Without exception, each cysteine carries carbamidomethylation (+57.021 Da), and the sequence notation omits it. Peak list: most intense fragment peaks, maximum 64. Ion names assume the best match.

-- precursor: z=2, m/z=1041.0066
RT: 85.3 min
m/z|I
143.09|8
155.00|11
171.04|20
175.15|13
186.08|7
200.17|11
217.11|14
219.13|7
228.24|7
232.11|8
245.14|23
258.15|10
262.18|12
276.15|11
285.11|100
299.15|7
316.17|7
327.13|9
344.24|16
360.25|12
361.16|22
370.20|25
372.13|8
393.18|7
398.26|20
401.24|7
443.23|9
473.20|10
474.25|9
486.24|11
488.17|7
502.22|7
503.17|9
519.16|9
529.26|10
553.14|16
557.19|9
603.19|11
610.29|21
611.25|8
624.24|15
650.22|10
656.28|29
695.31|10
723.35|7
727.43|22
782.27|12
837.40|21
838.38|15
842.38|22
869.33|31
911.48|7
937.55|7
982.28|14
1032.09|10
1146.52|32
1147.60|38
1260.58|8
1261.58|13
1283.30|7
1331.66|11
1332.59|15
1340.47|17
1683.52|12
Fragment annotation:
m/z 143.09: a_2
m/z 171.04: b_2
m/z 245.14: y_2-NH3
m/z 262.18: y_2
m/z 285.11: b_3
m/z 370.20: a_4
m/z 393.18: y_3
m/z 398.26: b_4
m/z 553.14: y_4
m/z 624.24: y_5
m/z 695.31: y_6
m/z 723.35: b_7-H2O
m/z 782.27: y_7
m/z 842.38: y_16^2
m/z 869.33: y_8
m/z 982.28: y_9
m/z 1032.09: prec-H2O^2
m/z 1340.47: y_13
Match: VANLPFVGSDVLSSAACMDK
P(correct): 0.99
Modifications: only the fixed ones; Elemental formula: C89H145N23O30S2; Monoisotopic mass: 2079.9969 Da; Error: +0.8 ppm; Share of listed intensity explained: 40%; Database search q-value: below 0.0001; Residues whose order the peaks leave open: V1-A2, P5-V7, G8-V11, D19-K20

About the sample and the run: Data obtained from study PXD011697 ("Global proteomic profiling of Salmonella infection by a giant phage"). Organism(s): Salmonella phage SPN3US. The sample: material: cells; medium: M9CA medium with glucose. Digestion of the proteins employed trypsin. The peptides were measured on Orbitrap Fusion Lumos. Fragments were measured at unit resolution, so match them within 0.5 m/z.